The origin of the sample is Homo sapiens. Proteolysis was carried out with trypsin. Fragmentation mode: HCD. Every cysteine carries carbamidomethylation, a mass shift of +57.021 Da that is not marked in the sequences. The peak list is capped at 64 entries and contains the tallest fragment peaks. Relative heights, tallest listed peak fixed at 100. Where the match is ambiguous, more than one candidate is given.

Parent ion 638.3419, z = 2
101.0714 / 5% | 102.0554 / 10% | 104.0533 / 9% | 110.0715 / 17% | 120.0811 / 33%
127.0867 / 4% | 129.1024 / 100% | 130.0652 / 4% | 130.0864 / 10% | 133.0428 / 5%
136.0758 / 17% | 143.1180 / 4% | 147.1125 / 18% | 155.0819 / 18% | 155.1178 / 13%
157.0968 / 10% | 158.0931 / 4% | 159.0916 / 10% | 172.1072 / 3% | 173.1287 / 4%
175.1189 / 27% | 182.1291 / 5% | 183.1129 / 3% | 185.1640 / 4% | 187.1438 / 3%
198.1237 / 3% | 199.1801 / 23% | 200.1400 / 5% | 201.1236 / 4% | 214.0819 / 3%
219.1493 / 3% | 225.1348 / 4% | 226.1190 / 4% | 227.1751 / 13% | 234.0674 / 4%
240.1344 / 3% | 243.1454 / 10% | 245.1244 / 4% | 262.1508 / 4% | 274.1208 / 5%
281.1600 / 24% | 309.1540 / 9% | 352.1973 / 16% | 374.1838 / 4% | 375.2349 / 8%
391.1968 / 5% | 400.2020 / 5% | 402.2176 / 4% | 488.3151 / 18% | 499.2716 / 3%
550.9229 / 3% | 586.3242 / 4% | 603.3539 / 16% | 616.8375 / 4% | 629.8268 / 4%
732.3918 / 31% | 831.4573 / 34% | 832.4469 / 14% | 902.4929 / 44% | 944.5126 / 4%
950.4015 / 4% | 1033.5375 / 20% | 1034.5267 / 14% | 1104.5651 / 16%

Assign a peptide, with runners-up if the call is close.
(+43.01)-KAMAVEDIISR
Match probability: 99%

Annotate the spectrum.
175.1189 y1 | 262.1508 y2 | 375.2349 y3 | 488.3151 y4 | 603.3539 y5 | 732.3918 y6 | 831.4573 y7 | 902.4929 y8 | 1033.5375 y9 | 1104.5651 y10 | 172.1072 b1 | 243.1454 b2 | 374.1838 b3 | 158.0931 y1-17 | 245.1244 y2-17 | 586.3242 y5-17 | 225.1348 b2-18 | 226.1190 b2-17 | 629.8268 prec-17^2 | 274.1208 int(AMA) | 102.0554 imm E | 104.0533 imm M

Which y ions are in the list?
y1, y2, y3, y4, y5, y6, y7, y8, y9 and y10.

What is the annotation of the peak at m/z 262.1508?
It is y2 at m/z 262.1508: the last 2 residues (SR), charge 1+.

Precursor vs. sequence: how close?
With a calculated m/z of 638.3399, the error comes to +3.1 ppm.